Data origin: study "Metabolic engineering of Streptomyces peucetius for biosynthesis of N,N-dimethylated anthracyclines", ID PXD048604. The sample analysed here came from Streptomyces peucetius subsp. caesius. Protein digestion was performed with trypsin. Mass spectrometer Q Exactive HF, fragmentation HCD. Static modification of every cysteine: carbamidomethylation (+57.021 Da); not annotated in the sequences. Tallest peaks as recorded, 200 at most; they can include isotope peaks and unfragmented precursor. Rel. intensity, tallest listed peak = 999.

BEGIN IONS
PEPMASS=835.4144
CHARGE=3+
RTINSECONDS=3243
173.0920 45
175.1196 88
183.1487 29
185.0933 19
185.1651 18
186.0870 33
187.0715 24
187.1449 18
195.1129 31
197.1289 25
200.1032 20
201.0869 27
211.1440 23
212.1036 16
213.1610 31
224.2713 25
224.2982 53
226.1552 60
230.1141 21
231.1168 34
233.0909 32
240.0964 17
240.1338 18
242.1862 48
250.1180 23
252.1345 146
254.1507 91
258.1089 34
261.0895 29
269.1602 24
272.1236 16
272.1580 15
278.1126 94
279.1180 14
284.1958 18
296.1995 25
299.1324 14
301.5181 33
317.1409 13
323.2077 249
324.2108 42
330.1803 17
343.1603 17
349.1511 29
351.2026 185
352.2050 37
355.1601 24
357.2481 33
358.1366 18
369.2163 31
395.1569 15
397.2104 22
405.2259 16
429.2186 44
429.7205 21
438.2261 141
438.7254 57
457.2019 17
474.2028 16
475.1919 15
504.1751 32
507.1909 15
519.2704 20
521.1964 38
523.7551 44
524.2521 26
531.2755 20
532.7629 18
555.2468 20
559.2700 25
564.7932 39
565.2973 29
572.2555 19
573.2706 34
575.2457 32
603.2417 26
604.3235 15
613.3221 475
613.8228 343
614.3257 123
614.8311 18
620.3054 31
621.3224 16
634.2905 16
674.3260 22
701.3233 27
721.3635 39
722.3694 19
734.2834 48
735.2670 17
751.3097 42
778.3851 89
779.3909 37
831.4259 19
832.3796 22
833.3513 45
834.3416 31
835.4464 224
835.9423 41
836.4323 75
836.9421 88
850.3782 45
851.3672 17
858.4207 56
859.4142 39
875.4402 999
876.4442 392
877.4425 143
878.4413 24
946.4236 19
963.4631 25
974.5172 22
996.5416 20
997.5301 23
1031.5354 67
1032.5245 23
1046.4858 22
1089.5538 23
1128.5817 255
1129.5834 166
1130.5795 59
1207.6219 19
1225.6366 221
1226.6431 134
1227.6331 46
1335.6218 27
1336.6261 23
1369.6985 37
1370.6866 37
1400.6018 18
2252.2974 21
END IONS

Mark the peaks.
- 175.1196: y1 +R
- 405.2259: y3 +MV
- 519.2704: y4 +N
- 721.3635: y6 +TT
- 778.3851: y7 +G
- 875.4402: y8 +P
- 438.2261: y8^2+
- 974.5172: y9 +V
- 1031.5354: y10 +G
- 1128.5817: y11 +P
- 564.7932: y11^2+
- 1225.6366: y12 +P
- 613.3221: y12^2+
- 1369.6985: y14 +GS
- 278.1126: b2 +YN
- 349.1511: b3 +A
- 521.1964: b5 +GD
- 751.3097: b7 +VM
- 850.3782: b8 +V
- 963.4631: b9 +I
- 858.4207: y8-17
- 429.2186: y8-18^2+
- 1207.6219: y12-18
- 604.3235: y12-18^2+
- 261.0895: b2-17
- 504.1751: b5-17
- 603.2417: b6-17
- 734.2834: b7-17
- 832.3796: b8-18
- 833.3513: b8-17
- 946.4236: b9-17
- 1046.4858: b10-18
- 250.1180: a2
- 173.0920: internal TA
- 185.0933: internal SP
- 185.1651: internal VI-28
- 186.0870: internal NA
- 195.1129: internal PP
- 197.1289: internal VP
- 212.1036: internal TAG-18
- 213.1610: internal VI
- 230.1141: internal TAG
- 231.1168: internal VM
- 252.1345: internal PPG
- 254.1507: internal PGV
- 272.1236: internal GDV
- 343.1603: internal AGDV
- 351.2026: internal PPGV
- 358.1366: internal NAGD
- 279.1180: b2 iso1
- 352.2050: internal PPGV iso1
- 429.7205: y8-18^2+ iso1
- 438.7254: y8^2+ iso1
- 565.2973: y11^2+ iso1
- 613.8228: y12^2+ iso1
- 614.3257: y12^2+ iso2
- 614.8311: y12^2+ iso3
- 722.3694: y6 iso1
- 779.3909: y7 iso1
- 876.4442: y8 iso1
- 877.4425: y8 iso2
- 878.4413: y8 iso3
- 1129.5834: y11 iso1
- 1130.5795: y11 iso2
- 1226.6431: y12 iso1

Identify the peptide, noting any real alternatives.
* YNAGDVMVITAGSPPGVPGTTNMVR, very strong

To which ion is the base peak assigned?
m/z 875.4402: y8, the last 8 residues (PGTTNMVR), charge 1+.

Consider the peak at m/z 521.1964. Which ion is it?
The peak at m/z 521.1964 is assigned to b5, which represents the first 5 residues (YNAGD), charge 1+.